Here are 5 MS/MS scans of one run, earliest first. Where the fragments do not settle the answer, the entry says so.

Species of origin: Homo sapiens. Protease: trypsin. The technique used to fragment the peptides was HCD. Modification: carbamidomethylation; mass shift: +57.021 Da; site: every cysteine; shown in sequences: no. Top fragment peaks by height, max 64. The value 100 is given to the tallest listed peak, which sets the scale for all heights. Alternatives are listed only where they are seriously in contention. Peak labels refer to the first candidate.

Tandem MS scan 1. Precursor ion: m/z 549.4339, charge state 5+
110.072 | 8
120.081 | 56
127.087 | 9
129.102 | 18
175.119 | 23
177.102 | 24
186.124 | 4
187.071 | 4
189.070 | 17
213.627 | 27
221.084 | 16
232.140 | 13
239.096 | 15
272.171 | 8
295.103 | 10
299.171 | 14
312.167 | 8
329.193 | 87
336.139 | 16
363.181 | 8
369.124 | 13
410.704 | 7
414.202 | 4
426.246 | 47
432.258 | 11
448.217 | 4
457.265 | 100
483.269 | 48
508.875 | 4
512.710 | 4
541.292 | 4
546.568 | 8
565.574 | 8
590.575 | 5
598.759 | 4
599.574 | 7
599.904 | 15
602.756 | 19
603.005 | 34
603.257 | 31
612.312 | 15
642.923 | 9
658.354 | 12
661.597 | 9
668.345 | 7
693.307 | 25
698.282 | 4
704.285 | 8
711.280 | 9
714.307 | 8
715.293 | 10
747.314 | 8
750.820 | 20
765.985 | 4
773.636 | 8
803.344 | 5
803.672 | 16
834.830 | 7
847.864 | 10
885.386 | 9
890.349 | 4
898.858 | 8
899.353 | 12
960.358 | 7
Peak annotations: 175.119 (y1 +R); 232.140 (y2 +G); 329.193 (y3 +P); 426.246 (y4 +P); 213.627 (y4^2); 483.269 (y5 +G); 612.312 (y6 +E); 693.307 (y14^2); 750.820 (y15^2 +D); 546.568 (y16^3 +H); 847.864 (y17^2 +G); 565.574 (y17^3); 711.280 (b21^3); 312.167 (y3-17); 186.124 (int GK); 187.071 (int GE); 110.072 (imm H); 120.081 (imm F)
Assignment: M[Oxidation]GFPGKDGQDGHDGDRGDSGEEGPPGR
Confidence: high, 85%
Close rivals: anything else (very low, 15%)
Theoretical neutral mass: 2742.1324 Da
Order taken from the database: M1-D10, G14-E21

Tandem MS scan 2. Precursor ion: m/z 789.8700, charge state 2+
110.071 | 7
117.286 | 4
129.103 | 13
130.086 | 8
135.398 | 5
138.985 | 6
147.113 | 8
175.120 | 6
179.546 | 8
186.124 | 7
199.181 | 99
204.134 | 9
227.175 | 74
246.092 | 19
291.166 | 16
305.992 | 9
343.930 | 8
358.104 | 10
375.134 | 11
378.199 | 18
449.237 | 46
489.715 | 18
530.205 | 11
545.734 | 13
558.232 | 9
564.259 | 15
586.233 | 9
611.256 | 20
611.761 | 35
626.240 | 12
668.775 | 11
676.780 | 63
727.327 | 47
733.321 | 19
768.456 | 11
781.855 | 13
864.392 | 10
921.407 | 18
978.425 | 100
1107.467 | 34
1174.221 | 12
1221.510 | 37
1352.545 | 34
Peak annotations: 147.113 (y1 +K); 204.134 (y2 +G); 291.166 (y3 +S); 378.199 (y4 +S); 449.237 (y5 +A); 564.259 (y6 +N[Deamidated]); 727.327 (y7 +Y); 864.392 (y8 +H); 921.407 (y9 +G); 978.425 (y10 +G); 489.715 (y10^2); 1107.467 (y11 +E); 1221.510 (y12 +N); 611.256 (y12^2); 1352.545 (y13 +M); 676.780 (y13^2); 733.321 (y14^2 +L); 227.175 (b2 +IL); 129.103 (y1-18); 130.086 (y1-17); 186.124 (y2-18); 545.734 (y11-17^2); 199.181 (a2); 246.092 (int MN); 375.134 (int MNE); 110.071 (imm H)
Assignment: ILMNEGGHYN[Deamidated]ASSGK
Confidence: high, 90%
Close rivals: none
Theoretical neutral mass: 1577.7144 Da
Order taken from the database: none

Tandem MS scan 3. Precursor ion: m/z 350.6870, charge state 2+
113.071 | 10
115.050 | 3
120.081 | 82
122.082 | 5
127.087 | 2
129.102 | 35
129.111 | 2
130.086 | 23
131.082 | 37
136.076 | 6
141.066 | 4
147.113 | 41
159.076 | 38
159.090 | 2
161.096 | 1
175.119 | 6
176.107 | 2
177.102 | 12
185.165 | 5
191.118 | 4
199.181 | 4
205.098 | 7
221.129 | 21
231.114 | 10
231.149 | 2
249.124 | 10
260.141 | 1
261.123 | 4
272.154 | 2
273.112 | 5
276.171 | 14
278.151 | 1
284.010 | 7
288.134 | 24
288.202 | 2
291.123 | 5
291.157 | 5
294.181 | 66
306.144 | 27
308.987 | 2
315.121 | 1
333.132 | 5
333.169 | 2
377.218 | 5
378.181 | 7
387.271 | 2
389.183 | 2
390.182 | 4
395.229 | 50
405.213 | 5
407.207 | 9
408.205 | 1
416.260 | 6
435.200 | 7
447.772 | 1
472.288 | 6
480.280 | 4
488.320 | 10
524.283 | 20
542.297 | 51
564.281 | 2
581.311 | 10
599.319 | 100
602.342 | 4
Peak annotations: 147.113 (y1 +K); 294.181 (y2 +F); 395.229 (y3 +T); 542.297 (y4 +F); 599.319 (y5 +G); 159.076 (b2 +TG); 306.144 (b3 +F); 129.102 (y1-18); 130.086 (y1-17); 276.171 (y2-18); 377.218 (y3-18); 524.283 (y4-18); 581.311 (y5-18); 291.157 (y5-18^2); 141.066 (b2-18); 288.134 (b3-18); 389.183 (b4-18); 131.082 (a2); 278.151 (a3); 177.102 (int GF-28); 205.098 (int GF); 221.129 (int FT-28); 231.114 (int FT-18); 249.124 (int FT); 120.081 (imm F)
Assignment: TGFTFK
Confidence: very high, 99%
Close rivals: none
Theoretical neutral mass: 699.3592 Da
Order taken from the database: none

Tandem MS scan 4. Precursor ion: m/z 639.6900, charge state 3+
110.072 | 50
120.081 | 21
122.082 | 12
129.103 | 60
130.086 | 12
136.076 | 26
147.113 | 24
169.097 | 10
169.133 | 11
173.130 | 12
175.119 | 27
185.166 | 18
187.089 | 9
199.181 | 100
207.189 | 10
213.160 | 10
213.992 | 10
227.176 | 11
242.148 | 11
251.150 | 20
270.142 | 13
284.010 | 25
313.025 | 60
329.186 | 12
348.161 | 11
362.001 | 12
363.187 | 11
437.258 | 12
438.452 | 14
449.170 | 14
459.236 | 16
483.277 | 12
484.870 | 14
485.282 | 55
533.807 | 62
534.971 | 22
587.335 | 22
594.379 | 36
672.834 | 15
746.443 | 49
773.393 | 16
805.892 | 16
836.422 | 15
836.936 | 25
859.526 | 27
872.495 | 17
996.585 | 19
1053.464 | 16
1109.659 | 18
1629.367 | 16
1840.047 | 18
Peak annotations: 147.113 (y1 +K); 746.443 (y7); 859.526 (y8 +L); 996.585 (y9 +H); 1109.659 (y10 +L); 227.176 (b2 +LL); 129.103 (y1-18); 130.086 (y1-17); 836.936 (y15-17^2); 199.181 (a2); 110.072 (imm H)
Assignment: LLQEAHDLHLSSLQLAK via the M+1 peak
Confidence: moderate, 80%
Close rivals: LLQ[Deamidated]EAHDLHLSSLQLAK (very low, 10%)
A deamidated peptide is hard to tell from a heavier isotope of the unmodified one.

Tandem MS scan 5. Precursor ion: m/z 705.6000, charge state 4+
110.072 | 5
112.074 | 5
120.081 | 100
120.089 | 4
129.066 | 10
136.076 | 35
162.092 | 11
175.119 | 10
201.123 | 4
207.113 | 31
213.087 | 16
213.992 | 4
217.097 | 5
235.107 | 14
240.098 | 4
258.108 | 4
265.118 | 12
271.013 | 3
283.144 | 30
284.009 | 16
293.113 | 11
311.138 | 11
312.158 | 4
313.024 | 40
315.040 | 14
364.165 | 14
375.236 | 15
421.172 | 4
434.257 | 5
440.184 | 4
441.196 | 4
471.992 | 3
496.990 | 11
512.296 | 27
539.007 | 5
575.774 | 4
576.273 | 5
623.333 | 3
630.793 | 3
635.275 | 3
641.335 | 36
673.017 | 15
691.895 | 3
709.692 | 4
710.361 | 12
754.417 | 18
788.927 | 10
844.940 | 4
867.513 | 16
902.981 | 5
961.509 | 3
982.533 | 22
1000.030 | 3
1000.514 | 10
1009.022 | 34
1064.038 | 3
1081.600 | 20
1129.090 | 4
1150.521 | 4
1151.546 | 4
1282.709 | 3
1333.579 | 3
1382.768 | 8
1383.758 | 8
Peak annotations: 175.119 (y1 +R); 375.236 (y3 +SI); 512.296 (y4 +H); 641.335 (y5 +E); 754.417 (y6 +I); 867.513 (y7 +L); 434.257 (y7^2); 982.533 (y8 +D); 1081.600 (y9 +V); 1382.768 (y12 +TSI); 788.927 (y14^2 +GH); 902.981 (y16^2 +VE); 1009.022 (y18^2 +PD); 673.017 (y18^3); 235.107 (b2 +FS); 623.333 (y5-18); 844.940 (y15-17^2); 1000.514 (y18-17^2); 1064.038 (y19-18^2); 217.097 (b2-18); 364.165 (b3-18); 207.113 (a2); 201.123 (int SI); 213.087 (int PD); 240.098 (int EQ-18); 258.108 (int EQ); 265.118 (int YE-28); 283.144 (int FY-28); 293.113 (int YE); 311.138 (int FY); 312.158 (int PDV); 421.172 (int YEQ); 440.184 (int FYE); 441.196 (int PDVE); 635.275 (int PDVEGH); 110.072 (imm H); 120.081 (imm F); 136.076 (imm Y)
Assignment: FSFYEQPDVEGHTSIVDLIEHSIR via the M+1 peak
Confidence: high, 90%
Close rivals: none
Theoretical neutral mass: 2817.3610 Da
Order taken from the database: F1-S2, F3-Q6, P7-D8, V9-E10, G11-H12, T13-I15, S22-I23